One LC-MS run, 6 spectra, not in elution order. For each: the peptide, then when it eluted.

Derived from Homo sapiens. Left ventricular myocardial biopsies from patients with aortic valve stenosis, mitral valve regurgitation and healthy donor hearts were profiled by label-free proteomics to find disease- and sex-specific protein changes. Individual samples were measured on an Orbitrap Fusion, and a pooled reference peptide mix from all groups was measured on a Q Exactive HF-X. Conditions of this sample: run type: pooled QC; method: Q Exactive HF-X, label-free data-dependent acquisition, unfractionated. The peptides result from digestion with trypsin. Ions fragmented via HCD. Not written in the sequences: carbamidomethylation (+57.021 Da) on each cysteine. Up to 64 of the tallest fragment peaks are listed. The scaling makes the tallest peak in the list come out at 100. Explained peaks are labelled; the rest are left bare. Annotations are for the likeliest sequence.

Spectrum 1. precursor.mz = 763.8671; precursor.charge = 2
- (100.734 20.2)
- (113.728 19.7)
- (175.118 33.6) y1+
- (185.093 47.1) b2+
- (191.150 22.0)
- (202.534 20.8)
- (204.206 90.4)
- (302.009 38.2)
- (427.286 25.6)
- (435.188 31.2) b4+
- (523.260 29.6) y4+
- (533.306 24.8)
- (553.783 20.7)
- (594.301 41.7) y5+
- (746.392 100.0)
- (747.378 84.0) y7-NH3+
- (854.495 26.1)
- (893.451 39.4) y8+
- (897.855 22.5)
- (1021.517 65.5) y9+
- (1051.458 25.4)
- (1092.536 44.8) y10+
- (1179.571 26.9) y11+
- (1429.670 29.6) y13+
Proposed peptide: PSYSAQEGLAGYQR
Conf.: 99%
Other contenders: none found
Recorded at 77.6 min

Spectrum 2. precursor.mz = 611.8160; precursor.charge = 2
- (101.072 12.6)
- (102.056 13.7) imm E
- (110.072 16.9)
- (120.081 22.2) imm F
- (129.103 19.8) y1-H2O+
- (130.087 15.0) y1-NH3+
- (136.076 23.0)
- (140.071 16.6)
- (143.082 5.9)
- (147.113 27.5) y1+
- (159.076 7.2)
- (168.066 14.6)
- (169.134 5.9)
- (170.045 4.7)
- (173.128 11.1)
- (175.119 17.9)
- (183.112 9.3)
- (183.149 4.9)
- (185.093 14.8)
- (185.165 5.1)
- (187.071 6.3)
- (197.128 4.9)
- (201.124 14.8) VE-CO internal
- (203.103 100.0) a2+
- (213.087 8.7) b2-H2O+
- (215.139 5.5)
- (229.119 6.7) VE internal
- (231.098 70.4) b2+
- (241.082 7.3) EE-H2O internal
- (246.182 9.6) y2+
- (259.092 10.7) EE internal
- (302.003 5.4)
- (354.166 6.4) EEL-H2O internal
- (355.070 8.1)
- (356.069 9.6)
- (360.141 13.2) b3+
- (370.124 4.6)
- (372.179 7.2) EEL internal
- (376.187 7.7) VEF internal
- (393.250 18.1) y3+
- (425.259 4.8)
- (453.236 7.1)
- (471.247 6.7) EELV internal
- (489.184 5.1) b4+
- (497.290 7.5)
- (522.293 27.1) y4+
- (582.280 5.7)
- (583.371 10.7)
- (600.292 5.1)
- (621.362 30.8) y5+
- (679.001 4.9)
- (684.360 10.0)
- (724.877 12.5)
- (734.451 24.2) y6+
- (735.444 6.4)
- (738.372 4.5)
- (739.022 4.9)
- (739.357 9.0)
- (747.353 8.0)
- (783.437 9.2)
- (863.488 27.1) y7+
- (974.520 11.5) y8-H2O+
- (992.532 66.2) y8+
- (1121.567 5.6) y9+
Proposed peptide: TEEELVEFVK
Conf.: 99%
Other contenders: none found
Recorded at 133.0 min

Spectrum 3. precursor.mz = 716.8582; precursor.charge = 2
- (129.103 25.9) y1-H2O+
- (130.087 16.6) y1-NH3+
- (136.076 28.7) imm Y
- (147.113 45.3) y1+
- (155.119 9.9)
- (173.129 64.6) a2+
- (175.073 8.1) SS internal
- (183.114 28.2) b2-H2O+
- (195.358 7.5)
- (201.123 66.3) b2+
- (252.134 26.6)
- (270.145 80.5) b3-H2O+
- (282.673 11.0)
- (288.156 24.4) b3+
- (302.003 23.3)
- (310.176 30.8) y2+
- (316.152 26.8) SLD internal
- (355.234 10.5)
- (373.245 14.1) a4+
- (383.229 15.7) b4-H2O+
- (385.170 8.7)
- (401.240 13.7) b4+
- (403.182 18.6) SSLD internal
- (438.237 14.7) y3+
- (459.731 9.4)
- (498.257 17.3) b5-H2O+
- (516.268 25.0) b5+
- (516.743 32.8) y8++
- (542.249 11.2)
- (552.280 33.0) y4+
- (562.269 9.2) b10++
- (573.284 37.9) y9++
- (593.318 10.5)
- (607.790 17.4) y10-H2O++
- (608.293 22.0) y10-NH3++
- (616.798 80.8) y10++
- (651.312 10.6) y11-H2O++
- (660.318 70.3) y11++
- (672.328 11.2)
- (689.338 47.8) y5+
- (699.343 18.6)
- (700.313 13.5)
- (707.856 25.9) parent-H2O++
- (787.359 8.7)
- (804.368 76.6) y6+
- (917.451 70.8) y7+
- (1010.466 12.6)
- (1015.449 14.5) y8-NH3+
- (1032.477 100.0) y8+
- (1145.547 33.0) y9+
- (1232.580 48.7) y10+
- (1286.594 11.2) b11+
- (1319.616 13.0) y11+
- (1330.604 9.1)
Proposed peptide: LSSLDIDHNQYK
Conf.: 99%
Other contenders: none found
Recorded at 104.2 min

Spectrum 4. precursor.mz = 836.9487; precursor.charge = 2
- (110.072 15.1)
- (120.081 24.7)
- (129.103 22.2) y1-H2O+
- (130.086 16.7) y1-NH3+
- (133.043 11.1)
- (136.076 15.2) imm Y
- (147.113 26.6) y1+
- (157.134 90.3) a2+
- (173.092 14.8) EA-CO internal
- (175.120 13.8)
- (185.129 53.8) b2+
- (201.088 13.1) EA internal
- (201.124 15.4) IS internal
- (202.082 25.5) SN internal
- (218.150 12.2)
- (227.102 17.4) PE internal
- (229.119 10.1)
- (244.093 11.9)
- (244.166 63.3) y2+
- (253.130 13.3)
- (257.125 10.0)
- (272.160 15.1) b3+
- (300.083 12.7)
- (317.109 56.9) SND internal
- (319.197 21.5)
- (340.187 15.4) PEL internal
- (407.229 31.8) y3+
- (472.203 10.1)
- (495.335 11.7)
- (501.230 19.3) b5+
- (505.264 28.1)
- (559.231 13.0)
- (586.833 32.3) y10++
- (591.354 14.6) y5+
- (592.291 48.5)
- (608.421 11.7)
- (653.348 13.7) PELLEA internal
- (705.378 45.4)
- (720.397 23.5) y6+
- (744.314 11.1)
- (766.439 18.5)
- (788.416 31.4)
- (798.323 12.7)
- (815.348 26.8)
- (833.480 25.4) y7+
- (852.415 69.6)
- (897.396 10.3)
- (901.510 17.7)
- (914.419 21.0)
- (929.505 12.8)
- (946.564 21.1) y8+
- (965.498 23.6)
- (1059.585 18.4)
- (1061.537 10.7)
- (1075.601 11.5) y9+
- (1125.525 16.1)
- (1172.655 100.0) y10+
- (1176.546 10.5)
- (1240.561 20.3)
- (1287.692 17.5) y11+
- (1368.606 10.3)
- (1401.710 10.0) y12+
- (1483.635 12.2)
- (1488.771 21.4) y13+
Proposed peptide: AISNDPELLEALYPK
Conf.: 99%
Other contenders: none found
Recorded at 180.5 min

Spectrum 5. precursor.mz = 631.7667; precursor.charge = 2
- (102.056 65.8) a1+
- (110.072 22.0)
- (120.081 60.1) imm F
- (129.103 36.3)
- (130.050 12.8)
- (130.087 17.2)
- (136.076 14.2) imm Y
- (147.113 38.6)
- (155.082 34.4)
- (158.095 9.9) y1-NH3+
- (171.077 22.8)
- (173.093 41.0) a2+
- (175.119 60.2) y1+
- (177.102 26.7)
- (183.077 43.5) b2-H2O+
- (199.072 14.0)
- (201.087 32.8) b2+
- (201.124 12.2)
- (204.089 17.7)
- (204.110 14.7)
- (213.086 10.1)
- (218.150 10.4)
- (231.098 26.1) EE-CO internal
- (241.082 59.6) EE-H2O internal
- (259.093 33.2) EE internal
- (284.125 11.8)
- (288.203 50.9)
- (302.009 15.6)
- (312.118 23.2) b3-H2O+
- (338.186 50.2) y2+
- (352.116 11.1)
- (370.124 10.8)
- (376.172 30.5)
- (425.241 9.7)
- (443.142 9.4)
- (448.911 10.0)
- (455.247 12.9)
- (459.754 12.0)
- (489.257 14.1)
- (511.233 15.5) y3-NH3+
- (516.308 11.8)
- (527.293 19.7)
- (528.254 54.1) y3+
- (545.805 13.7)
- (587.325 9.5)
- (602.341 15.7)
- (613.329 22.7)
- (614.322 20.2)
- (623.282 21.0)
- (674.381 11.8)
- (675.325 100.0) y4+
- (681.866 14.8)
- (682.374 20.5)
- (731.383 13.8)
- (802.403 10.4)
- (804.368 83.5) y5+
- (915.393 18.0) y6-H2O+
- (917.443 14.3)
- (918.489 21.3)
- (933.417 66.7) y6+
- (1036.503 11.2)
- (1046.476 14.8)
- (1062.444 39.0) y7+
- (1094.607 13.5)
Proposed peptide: EAEEEFW(+3.99)YR
Conf.: 90%
Other contenders: none found
Recorded at 105.0 min

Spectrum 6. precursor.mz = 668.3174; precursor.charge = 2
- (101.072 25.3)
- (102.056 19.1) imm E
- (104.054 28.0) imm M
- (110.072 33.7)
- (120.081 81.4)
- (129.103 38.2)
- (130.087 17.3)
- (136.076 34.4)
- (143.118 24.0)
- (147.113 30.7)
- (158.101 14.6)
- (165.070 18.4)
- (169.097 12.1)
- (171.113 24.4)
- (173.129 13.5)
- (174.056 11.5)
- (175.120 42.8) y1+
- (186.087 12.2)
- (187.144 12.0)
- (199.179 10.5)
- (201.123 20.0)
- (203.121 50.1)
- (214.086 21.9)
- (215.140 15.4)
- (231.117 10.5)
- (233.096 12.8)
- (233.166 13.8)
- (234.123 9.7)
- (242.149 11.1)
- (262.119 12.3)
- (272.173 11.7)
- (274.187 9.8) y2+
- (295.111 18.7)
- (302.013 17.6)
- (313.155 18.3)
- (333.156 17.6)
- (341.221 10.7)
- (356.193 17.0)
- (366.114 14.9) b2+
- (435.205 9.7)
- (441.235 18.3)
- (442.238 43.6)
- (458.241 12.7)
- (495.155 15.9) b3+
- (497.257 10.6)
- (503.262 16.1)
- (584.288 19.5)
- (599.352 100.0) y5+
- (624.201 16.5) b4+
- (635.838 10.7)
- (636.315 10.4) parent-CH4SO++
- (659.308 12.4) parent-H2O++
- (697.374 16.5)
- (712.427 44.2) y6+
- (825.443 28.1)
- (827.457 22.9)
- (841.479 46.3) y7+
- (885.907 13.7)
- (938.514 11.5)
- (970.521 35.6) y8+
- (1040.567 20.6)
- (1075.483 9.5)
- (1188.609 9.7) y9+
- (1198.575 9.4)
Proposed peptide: M(+15.99)W(+31.99)EELPEVVR
Conf.: 90%
Other contenders: none found
Recorded at 133.1 min